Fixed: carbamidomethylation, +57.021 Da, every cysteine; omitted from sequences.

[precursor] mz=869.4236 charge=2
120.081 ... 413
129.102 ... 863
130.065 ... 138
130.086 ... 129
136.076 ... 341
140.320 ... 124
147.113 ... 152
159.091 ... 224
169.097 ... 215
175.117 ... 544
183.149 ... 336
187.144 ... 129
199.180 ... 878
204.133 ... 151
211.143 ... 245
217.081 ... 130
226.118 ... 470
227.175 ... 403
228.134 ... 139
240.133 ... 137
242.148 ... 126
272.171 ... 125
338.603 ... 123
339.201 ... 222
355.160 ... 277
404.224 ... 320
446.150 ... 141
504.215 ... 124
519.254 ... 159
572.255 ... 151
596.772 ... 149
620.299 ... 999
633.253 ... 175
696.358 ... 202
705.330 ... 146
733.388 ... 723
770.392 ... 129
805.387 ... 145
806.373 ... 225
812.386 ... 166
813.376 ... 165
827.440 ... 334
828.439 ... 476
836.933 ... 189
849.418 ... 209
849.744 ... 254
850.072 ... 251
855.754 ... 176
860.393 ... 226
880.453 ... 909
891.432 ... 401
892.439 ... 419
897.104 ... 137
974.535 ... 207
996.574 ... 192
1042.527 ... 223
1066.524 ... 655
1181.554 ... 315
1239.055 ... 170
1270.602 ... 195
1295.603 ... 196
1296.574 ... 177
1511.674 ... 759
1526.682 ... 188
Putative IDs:
1. LISENDWFITDTQR (secure, 99%)
PTMs: none
Formula: C77H116N20O26
Calculated mass: 1736.8370 Da
Matched intensity: 42%
Cleavages seen: 10 of 13
Organism: Bacillus atrophaeus
Identified fragments: 175.117 [y1] | 404.224 [y3] | 519.254 [y4] | 620.299 [y5] | 733.388 [y6] | 880.453 [y7] | 1066.524 [y8] | 1181.554 [y9] | 1295.603 [y10] | 1511.674 [y12] | 227.175 [b2] | 199.180 [a2] | 217.081 [int. SE] | 446.150 [int. SEND] | 120.081 [imm F] | 159.091 [imm W]

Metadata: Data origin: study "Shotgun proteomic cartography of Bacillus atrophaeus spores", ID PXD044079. Sample: Bacillus atrophaeus ATCC 9372. Experimental condition: strain: ATCC 9372; material: spores; extract: SDS-PAGE single band, trypsin digest. The sample was digested using trypsin. Data were collected on Q Exactive HF.